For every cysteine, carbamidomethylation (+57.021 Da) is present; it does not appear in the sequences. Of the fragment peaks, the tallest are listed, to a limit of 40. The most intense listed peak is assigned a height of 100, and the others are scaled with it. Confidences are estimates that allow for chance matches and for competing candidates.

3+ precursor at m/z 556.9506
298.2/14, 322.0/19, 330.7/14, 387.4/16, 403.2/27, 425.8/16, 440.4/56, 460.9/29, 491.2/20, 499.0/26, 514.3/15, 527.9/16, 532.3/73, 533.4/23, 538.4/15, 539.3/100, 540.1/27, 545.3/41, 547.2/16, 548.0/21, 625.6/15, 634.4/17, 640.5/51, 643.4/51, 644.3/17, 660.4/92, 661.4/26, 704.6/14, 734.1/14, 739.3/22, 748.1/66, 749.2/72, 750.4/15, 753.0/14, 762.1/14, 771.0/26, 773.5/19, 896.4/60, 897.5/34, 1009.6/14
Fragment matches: 660.4 y(6) | 532.3 y(5) | 749.2 b(7) | 748.1 y(13)++ | 896.4 b(8) | 643.4 y(6)-NH3 | 640.5 y(11)++ | 897.5 b(8) isotope | 460.9 y(8)++ | 403.2 y(4) | 499.0 y(13)+++ | 661.4 y(6) isotope | 533.4 y(5) isotope | 491.2 b(5) | 773.5 y(7) | 644.3 y(6)-NH3 isotope | 387.4 y(7)++ | 514.3 y(5)-H2O | 750.4 b(7) isotope | 704.6 y(12)++ | 753.0 b(14)-H2O++ | 330.7 y(6)++ | 762.1 b(14)++ | 1009.6 b(9)
Top hit: SSSKTEEFLQEAKGK
Posterior probability: 0.99
Theoretical neutral mass: 1667.8366 Da; Error: -4.0 ppm; Intensity explained: 65%; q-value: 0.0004; Observed mass: 1667.830 Da; Order taken from the database: A12-G14

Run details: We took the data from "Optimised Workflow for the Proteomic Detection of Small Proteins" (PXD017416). Species of origin: Bacillus subtilis subsp. subtilis str. 168. Experimental condition: strain: 168 trp+; material: cells (intracellular proteins); extract: Arg-C digest; method: LTQ Orbitrap Elite, CID. Fragmentation mode: CID. Fragments were measured at unit resolution, so match them within 0.5 m/z.